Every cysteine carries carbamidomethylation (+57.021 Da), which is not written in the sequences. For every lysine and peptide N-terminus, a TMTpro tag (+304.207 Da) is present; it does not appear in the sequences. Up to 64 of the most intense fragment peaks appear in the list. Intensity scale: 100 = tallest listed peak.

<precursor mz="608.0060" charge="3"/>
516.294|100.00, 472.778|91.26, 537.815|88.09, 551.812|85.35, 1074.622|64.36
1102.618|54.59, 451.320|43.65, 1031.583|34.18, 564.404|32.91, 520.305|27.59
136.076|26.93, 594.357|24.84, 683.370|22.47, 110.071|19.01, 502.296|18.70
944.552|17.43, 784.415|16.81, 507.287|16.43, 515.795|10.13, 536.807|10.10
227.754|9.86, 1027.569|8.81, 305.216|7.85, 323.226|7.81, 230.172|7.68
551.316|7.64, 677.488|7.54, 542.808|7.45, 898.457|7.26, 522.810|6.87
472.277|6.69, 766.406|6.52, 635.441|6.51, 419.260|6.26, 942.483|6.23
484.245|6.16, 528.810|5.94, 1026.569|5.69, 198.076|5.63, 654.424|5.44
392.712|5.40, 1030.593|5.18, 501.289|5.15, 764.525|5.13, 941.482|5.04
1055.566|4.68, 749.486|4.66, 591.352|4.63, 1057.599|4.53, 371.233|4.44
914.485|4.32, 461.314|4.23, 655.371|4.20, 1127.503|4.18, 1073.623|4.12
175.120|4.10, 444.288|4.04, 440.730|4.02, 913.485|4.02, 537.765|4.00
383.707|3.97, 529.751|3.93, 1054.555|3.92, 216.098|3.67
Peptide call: NTYTNCSLIK
Posterior probability: 0.99
PTMs: only the fixed ones; Mass error: +0.6 ppm; Explained intensity: 23%; Backbone bonds with an ion: 9 of 9; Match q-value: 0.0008; Protein match: Cyclin-dependent kinase 8 (CDK8, P49336); Protein positions: 286-295; Taxon: Homo sapiens; Precursor neutral mass: 1820.996 Da; Stretches of unproven order: none
Fragment matches:
| m/z | ion |
|---|---|
| 136.076 | immonium Y |
| 305.216 | cleaved tag |
| 419.260 | b1 |
| 451.320 | y1 |
| 502.296 | b2-H2O |
| 520.305 | b2 |
| 564.404 | y2 |
| 655.371 | a3 |
| 677.488 | y3 |
| 683.370 | b3 |
| 764.525 | y4 |
| 766.406 | b4-H2O |
| 784.415 | b4 |
| 898.457 | b5 |
| 1127.503 | b7-H2O |

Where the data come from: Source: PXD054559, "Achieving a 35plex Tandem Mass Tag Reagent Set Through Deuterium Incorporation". Sample: Homo sapiens. Sample conditions: material: cells. Enzyme: trypsin. Fragmentation was carried out by HCD.